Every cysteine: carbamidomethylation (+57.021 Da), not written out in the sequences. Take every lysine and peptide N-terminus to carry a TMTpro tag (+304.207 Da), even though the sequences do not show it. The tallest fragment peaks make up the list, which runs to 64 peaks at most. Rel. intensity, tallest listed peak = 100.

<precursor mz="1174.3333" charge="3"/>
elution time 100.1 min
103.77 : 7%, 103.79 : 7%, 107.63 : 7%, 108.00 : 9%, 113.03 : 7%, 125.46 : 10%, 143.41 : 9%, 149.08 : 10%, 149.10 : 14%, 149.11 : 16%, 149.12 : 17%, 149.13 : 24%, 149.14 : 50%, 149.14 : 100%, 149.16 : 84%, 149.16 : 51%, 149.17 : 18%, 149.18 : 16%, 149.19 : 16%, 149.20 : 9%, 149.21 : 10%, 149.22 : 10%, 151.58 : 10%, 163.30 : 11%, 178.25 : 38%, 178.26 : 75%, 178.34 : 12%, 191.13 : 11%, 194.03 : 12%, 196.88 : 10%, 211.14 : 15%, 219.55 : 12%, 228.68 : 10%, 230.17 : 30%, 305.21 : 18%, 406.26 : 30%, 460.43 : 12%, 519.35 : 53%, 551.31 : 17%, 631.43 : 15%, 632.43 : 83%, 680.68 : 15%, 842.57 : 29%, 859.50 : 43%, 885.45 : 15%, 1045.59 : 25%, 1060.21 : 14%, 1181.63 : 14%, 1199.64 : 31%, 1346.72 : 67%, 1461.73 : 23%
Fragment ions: {"859.50": "y8", "1199.64": "y11 +PQD", "1346.72": "y12 +F", "1461.73": "y13 +D", "1045.59": "y16^2+ +PKV", "406.26": "b1 +T", "519.35": "b2 +I", "632.43": "b3 +I", "842.57": "b5 +PL", "1181.63": "y11-18", "305.21": "whole tag"}
Sequence: TIIPLISQCTPKVDFPQDQLATLTGR - high
Elemental formula: C145[13C]14H264N36[15N]4O46S
Theoretical neutral mass: 3519.9620 Da
Share of listed intensity explained: 33%
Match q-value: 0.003
From protein: Malate dehydrogenase, mitochondrial (Mdh2, P08249)
Location: 204-229
Protein's organism: Mus musculus
Order taken from the database: P4-L5, I6-T10, P11-V13, P16-D18, Q19-R26

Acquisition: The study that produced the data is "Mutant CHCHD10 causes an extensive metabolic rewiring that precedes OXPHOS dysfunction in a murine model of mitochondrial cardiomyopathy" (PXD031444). Sampled organism(s): Mus musculus. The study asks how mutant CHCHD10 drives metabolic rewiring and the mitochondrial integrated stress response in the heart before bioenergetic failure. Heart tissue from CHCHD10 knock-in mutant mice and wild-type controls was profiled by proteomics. Cleaved with trypsin. The fragmentation method was HCD, and the measurements were made on Orbitrap Fusion Lumos.